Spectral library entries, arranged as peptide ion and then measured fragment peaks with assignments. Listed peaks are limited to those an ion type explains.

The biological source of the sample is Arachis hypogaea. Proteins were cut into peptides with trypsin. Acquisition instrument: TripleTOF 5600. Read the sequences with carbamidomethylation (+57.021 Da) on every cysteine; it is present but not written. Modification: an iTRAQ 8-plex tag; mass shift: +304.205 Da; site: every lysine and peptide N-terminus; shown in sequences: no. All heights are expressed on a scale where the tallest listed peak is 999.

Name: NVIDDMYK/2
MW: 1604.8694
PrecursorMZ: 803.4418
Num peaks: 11
136.0752 180 immonium Y
305.2180 321 whole tag
419.2599 999 b1
518.3292 296 b2
603.4082 166 a3
745.4282 231 y3
746.4353 381 b4
860.4598 246 y4
861.4703 458 b5
992.5149 197 b6
1088.5586 193 y6
Estimated probability: 99%

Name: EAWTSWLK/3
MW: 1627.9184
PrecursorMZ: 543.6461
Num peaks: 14
159.0913 999 immonium W
406.2654 96 a1
419.2548 165 y4²⁺
434.2576 575 b1
451.3136 638 y1
477.3055 68 a2
505.3000 324 b2
564.4067 211 y2
663.3774 51 a3
691.3652 140 b3
792.4308 86 b4
861.4382 109 b5-H2O
879.4506 101 b5
1047.5209 51 b6-H2O
Estimated probability: 99%